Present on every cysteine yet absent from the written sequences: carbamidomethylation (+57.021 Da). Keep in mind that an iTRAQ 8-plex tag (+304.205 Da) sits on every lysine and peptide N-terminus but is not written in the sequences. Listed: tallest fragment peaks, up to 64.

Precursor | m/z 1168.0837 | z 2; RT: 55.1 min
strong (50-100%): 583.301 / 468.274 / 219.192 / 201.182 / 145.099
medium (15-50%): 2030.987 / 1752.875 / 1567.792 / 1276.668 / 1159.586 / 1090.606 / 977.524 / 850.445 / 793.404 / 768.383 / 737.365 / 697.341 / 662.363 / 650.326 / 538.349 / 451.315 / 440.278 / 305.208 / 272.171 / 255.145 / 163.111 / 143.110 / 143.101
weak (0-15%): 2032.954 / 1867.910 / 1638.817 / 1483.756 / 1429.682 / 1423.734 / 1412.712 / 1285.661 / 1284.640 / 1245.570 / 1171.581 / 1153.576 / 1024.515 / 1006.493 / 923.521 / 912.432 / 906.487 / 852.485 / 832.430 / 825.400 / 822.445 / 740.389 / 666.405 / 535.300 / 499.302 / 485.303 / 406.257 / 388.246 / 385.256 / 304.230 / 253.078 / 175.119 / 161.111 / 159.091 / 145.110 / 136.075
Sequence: YDNAGSFGELALMYNLPR (99%)
Modified residues: only the fixed ones
Molecular formula: C98[13C]7H159N26[15N]O31S
Theoretical neutral mass: 2334.1621 Da
Explained intensity: 45%
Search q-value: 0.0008
Organism: Penaeus vannamei
Neutral mass: 2334.153 Da
Annotation: b2 (583.301); b1 (468.274); y2 (272.171); b3 (697.341); y2-NH3 (255.145); a1 (440.278); y16 (1752.875); y14 (1567.792); b4 (768.383); y9 (1090.606); y6 (793.404); y11 (1276.668); y5 (662.363); precursor-NH3^2 (1159.586); y8 (977.524); y1 (175.119); y17 (1867.910); b9 (1245.570); y7 (906.487); b5 (825.400); y12 (1423.734); y4 (499.302); b6 (912.432); y15 (1638.817); a4 (740.389); imm. Y (136.075); y3 (385.256); b11 (1429.682)

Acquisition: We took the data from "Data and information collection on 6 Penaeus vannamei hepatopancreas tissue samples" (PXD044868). Species: Penaeus vannamei. Experimental condition: material: hepatopancreas; treatment: white spot syndrome virus infection; time: 12 h post infection. Proteins were digested with trypsin. Note that the instrument was Q Exactive HF.